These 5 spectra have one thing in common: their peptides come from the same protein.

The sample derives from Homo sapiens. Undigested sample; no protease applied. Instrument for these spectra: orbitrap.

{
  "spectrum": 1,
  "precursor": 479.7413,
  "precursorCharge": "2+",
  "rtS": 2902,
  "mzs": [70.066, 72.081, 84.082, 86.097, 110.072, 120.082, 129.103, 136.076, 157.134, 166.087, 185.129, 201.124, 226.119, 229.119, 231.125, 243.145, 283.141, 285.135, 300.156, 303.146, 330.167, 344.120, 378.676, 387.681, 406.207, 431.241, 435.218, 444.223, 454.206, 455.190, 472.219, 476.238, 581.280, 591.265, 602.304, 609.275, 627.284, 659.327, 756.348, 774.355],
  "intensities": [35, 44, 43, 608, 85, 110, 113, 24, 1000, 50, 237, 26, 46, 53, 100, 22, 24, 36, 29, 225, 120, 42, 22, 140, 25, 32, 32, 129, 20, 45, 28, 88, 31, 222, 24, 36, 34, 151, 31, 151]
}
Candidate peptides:
#1 ALDGGNKHF	high
Explained peaks:
166.09 y1
303.15 y2
431.24 y3
602.30 y5
659.33 y6
330.17 y6^2+
774.36 y7
387.68 y7^2+
444.22 y8^2+
185.13 b2
300.16 b3
285.14 y2-H2O
756.35 y7-H2O
378.68 y7-H2O^2+
435.22 y8-H2O^2+
157.13 a2
201.12 int LD-CO
229.12 int LD
243.15 int NK
344.12 int DGGN
84.08 imm(K-NH3)
86.10 imm(L/I)
110.07 imm(H)
120.08 imm(F)

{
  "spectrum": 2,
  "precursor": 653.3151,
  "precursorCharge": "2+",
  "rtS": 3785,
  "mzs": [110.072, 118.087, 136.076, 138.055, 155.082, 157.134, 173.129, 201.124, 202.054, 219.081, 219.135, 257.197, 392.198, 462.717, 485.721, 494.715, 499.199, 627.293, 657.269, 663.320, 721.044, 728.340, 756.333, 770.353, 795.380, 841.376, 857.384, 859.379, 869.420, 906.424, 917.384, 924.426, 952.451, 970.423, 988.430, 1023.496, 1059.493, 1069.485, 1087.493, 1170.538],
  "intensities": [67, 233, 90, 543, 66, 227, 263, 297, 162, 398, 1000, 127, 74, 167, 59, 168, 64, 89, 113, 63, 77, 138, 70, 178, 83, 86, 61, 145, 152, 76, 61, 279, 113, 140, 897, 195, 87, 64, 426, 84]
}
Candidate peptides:
#1 AM(ox)LGTHTMEVTV	high
Explained peaks:
118.09 y1
219.14 y2
219.08 b2
627.29 b6
728.34 b7
859.38 b8
988.43 b9
494.72 b9^2+
1087.49 b10
201.12 y2-H2O
155.08 b2-CH4SO
795.38 b8-CH4SO
841.38 b8-H2O
924.43 b9-CH4SO
970.42 b9-H2O
1023.50 b10-CH4SO
1069.49 b10-H2O
1170.54 b11-H2O
1059.49 a10
499.20 int HTME
110.07 imm(H)

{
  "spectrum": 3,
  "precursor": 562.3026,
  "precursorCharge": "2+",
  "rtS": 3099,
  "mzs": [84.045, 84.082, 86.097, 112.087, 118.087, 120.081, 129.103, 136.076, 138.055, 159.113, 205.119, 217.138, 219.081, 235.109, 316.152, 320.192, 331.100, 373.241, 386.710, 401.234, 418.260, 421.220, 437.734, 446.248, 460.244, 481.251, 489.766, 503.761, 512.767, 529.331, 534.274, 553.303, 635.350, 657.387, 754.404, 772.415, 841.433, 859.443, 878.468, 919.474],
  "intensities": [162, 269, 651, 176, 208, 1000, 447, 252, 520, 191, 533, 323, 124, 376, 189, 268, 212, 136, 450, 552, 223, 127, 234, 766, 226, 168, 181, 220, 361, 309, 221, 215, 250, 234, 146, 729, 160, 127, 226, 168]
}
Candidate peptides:
#1 RLMKQDFSV	high
Explained peaks:
118.09 y1
205.12 y2
401.23 b3
529.33 b4
657.39 b5
772.42 b6
386.71 b6^2+
919.47 b7
460.24 b7^2+
503.76 b8^2+
320.19 b5-H2O^2+
754.40 b6-H2O
373.24 a3
553.30 prec-H2O^2+
235.11 int FS
84.05 imm(Q-NH3)
84.08 imm(K-NH3)
86.10 imm(L/I)
112.09 imm(R-NH3)
120.08 imm(F)

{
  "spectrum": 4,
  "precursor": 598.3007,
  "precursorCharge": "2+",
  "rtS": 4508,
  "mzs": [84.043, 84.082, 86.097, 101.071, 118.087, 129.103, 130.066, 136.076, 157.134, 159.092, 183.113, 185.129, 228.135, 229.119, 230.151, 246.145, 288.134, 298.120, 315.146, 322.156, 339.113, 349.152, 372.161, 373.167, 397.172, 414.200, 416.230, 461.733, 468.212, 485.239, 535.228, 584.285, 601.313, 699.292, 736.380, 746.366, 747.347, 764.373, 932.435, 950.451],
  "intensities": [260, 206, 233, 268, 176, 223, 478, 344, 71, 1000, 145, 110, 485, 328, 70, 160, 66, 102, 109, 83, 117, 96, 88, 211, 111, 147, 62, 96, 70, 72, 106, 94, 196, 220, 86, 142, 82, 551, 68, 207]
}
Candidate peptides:
#1 KTWGQYWQV	high
Explained peaks:
118.09 y1
246.15 y2
230.15 b2
416.23 b3
601.31 b5
764.37 b6
950.45 b7
228.14 y2-H2O
229.12 y2-NH3
584.29 b5-NH3
746.37 b6-H2O
747.35 b6-NH3
932.44 b7-H2O
736.38 a6
288.13 int TW
315.15 int WQ
349.15 int GQY
535.23 int WGQY
84.04 imm(Q-NH3)
84.08 imm(K-NH3)
101.07 imm(Q)
136.08 imm(Y)
159.09 imm(W)

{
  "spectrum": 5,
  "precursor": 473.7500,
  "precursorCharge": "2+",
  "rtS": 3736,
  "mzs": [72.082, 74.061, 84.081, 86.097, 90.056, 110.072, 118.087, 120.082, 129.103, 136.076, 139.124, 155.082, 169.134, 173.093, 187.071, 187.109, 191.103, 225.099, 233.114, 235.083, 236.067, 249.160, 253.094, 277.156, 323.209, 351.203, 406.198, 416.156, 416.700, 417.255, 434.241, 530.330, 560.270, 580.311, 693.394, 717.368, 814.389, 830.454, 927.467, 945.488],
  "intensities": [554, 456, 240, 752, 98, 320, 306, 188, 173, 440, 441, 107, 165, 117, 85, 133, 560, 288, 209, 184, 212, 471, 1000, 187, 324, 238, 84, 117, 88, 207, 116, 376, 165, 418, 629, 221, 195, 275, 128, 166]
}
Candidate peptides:
#1 YLEPGPVTA	high
Explained peaks:
90.06 y1
191.10 y2
277.16 b2
406.20 b3
560.27 b5
173.09 y2-H2O
249.16 a2
351.20 int PGPV
72.08 imm(V)
74.06 imm(T)
86.10 imm(L/I)
136.08 imm(Y)

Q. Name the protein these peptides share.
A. Melanocyte protein PMEL (PMEL, P40967).

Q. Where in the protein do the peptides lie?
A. KTWGQYWQV (154-162), AMLGTHTMEVTV (177-188), ALDGGNKHF (224-232), YLEPGPVTA (280-288), RLMKQDFSV (619-627).

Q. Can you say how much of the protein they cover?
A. 48 out of 661 residues (7%).